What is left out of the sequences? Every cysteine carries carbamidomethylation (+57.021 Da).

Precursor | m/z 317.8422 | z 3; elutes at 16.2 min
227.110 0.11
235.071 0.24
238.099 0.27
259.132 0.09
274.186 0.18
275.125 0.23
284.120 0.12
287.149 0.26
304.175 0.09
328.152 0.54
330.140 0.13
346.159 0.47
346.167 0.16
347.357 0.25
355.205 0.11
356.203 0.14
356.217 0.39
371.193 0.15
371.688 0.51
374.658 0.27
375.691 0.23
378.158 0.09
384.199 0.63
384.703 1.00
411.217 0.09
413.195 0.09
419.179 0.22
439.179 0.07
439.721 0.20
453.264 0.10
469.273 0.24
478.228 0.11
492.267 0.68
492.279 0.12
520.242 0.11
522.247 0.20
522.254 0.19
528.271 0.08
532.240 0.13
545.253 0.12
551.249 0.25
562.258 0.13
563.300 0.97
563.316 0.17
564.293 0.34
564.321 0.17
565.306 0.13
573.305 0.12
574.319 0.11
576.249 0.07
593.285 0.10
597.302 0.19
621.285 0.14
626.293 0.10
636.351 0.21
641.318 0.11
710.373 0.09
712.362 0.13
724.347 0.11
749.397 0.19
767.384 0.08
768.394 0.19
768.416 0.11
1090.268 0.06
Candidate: ALGFAHHAK - 98%
Error: -4.1 ppm; Matched intensity: 25%; Cleavages seen: 5 of 8; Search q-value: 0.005; Protein match: Archaeal histone A (NEF87_000915, A0ABY6HML1); Taxon: Candidatus Lokiarchaeum; Measured neutral mass: 950.505 Da; Residues whose order the peaks leave open: A1-L2, H7-K9
Explained peaks: 355.205: y3, 492.267: y4, 563.300: y5, 710.373: y6, 767.384: y7, 384.199: y7++, 597.302: b6, 375.691: y7-NH3++, 346.159: AHH internal

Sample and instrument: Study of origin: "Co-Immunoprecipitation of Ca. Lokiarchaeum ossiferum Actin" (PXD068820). Sample from Candidatus Lokiarchaeum ossiferum. Experimental condition: material: formaldehyde-crosslinked cell lysate; treatment: anti-Lokiactin antibody pull-down; extract: immunoprecipitation, on-bead digest. Proteolysis: trypsin. Instrument used: timsTOF HT.